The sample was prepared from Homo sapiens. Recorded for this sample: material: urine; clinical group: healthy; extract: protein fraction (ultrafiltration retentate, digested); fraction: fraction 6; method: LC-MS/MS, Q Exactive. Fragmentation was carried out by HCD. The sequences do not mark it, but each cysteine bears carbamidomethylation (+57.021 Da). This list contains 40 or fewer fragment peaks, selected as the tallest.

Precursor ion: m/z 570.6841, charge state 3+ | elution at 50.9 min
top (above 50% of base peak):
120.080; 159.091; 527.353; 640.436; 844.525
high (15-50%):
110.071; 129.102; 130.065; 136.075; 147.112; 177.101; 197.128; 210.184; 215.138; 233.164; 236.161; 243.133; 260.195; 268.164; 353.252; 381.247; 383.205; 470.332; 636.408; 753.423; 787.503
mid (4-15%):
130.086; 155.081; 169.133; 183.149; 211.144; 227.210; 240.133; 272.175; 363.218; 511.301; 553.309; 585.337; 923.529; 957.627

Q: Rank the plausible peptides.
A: {"IEKPVWLGFLGPIIK": 0.99}

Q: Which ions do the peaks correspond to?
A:
* 120.080 = imm. F
* 129.102 = y(1)-18
* 130.086 = y(1)-17
* 147.112 = y(1)
* 155.081 = internal GP
* 159.091 = imm. W
* 169.133 = internal PV-28
* 183.149 = internal PI-28
* 197.128 = internal PV
* 211.144 = internal PI
* 215.138 = a(2)
* 243.133 = b(2)
* 260.195 = y(2)
* 268.164 = internal LGP
* 381.247 = internal LGPI
* 383.205 = internal PVW
* 470.332 = y(4)
* 511.301 = internal KPVW
* 527.353 = y(5)
* 553.309 = internal PVWLG
* 640.436 = y(6)
* 753.423 = b(6)
* 787.503 = y(7)
* 844.525 = y(8)
* 923.529 = b(8)

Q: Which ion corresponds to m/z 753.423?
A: m/z 753.423 is due to b(6), that is, the first 6 residues (IEKPVW), charge 1+.

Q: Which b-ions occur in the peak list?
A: b2, b6 and b8.

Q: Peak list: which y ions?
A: y1, y2, y4, y5, y6, y7 and y8.

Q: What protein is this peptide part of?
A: Ceruloplasmin (CP, P00450), residues 84 to 98.